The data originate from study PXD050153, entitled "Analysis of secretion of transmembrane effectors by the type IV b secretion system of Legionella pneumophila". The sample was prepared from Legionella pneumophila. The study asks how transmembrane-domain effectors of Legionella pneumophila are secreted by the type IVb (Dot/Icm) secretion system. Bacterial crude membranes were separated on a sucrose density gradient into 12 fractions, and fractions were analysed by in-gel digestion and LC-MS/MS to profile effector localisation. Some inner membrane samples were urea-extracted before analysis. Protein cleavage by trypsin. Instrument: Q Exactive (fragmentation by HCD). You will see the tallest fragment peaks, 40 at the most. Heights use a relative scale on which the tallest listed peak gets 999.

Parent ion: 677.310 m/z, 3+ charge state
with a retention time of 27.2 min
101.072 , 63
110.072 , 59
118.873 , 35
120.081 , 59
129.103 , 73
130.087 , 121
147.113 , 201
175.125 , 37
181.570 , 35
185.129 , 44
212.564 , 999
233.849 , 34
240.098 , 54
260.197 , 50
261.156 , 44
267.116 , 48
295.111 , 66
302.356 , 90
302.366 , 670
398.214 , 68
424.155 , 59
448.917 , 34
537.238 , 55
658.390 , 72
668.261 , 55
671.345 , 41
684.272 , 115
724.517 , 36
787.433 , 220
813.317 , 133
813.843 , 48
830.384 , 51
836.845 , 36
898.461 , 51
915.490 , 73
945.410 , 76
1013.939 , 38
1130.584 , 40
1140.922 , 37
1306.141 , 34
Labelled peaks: 147.113 -> y1; 260.197 -> y2; 658.390 -> y6; 787.433 -> y7; 915.490 -> y8; 1130.584 -> y10; 295.111 -> b2; 424.155 -> b3; 537.238 -> b4; 684.272 -> b5; 813.317 -> b6; 129.103 -> y1-H2O; 130.087 -> y1-NH3; 898.461 -> y8-NH3; 267.116 -> a2; 101.072 -> immonium Q; 120.081 -> immonium F
Rank 1: M(ox)FELM(ox)ESSQQENNAVIK [0.99]
PTMs: oxidation on M1 and oxidation on M5
Formula: C84H136N22O32S2
Share of listed intensity explained: 36%
Bond coverage: 11 of 16
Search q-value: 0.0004
Protein: Cell division protein FtsZ (ftsZ, A0A2S6EV62)
Protein positions: 1-17
Organism: Legionella pneumophila
Measured neutral mass: 2028.908 Da
Residues whose order the peaks leave open: M1-F2, S8-Q9, N12-V15